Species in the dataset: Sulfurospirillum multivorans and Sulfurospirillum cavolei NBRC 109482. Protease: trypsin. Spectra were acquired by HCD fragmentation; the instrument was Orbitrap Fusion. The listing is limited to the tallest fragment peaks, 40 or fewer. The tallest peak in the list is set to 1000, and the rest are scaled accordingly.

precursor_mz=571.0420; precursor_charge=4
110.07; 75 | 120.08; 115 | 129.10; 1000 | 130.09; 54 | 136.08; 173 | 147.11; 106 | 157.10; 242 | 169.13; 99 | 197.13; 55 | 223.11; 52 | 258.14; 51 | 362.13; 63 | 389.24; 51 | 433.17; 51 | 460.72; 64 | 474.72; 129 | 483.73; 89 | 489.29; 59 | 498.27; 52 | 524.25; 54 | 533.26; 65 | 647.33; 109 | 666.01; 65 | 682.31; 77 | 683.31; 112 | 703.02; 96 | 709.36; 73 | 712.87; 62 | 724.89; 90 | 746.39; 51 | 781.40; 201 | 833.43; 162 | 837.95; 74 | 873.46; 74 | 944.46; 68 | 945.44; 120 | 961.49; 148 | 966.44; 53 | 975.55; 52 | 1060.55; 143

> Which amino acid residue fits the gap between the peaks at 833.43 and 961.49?
Measured gap 128.06 versus residue mass 128.06: a match to glutamine (Q).

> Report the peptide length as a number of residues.
It has 21 residues.

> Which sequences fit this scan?
GVESYAIHGAHVVQSVEELEK [99%]

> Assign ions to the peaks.
| m/z | ion |
|---|---|
| 129.10 | a2 |
| 157.10 | b2 |
| 781.40 | y14(2+) |
| 136.08 | immonium Y |
| 833.43 | y7 |
| 961.49 | y8 |
| 1060.55 | y9 |
| 647.33 | y5 |
| 147.11 | y1 |
| 110.07 | immonium H |
| 873.46 | y16(2+) |
| 837.95 | y15(2+) |
| 944.46 | y8-NH3 |
| 666.01 | y18(3+) |
| 712.87 | y13(2+) |
| 130.09 | y1-NH3 |
| 258.14 | a3 |
| 746.39 | y6 |
| 389.24 | y3 |

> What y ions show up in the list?
y1, y3, y5, y6, y7, y8, y9, y13, y14, y15, y16 and y18.